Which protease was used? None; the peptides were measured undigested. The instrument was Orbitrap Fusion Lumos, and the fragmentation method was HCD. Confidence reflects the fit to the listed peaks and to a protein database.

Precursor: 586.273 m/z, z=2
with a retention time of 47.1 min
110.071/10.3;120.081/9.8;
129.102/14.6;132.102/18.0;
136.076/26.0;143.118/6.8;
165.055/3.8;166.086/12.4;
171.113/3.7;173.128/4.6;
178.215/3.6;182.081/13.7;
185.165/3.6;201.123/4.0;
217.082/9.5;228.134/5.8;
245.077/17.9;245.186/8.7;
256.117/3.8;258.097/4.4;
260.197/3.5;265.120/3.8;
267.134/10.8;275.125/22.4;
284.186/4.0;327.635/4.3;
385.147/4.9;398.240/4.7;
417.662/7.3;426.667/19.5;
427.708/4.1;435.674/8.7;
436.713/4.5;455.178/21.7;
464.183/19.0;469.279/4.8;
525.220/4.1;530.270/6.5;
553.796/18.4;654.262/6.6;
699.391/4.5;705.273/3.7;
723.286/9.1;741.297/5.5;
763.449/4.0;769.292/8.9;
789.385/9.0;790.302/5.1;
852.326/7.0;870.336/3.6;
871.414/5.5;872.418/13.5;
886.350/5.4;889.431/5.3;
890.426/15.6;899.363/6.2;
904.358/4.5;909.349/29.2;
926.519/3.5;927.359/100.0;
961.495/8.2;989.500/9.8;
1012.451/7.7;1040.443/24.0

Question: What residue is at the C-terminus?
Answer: The residue is leucine or isoleucine (L/I).

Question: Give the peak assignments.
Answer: [(132.10, "y1"), (245.19, "y2"), (275.13, "b2"), (525.22, "b4"), (654.26, "b5"), (327.64, "b5 2+"), (769.29, "b6"), (385.15, "b6 2+"), (870.34, "b7"), (435.67, "b7 2+"), (927.36, "b8"), (464.18, "b8 2+"), (1040.44, "b9"), (852.33, "b7-H2O"), (426.67, "b7-H2O 2+"), (909.35, "b8-H2O"), (455.18, "b8-H2O 2+"), (741.30, "a6"), (899.36, "a8"), (1012.45, "a9"), (143.12, "int GL-CO"), (171.11, "int GL"), (217.08, "int DT"), (245.08, "int ED"), (110.07, "imm(H)"), (136.08, "imm(Y)")]

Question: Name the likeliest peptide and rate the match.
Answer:
1. HHSYEDTGLL: confident, 99%

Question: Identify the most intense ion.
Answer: The identity of the m/z 927.359 peak is b8: the first 8 residues (HHSYEDTG), charge 1+.

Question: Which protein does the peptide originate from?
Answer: Mitochondrial-processing peptidase subunit alpha (PMPCA, Q10713), residues 381 to 390.

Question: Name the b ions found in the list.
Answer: b2, b4, b5, b6, b7, b8 and b9.

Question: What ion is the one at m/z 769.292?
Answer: The m/z 769.292 peak is b6, meaning the first 6 residues (HHSYED), charge 1+.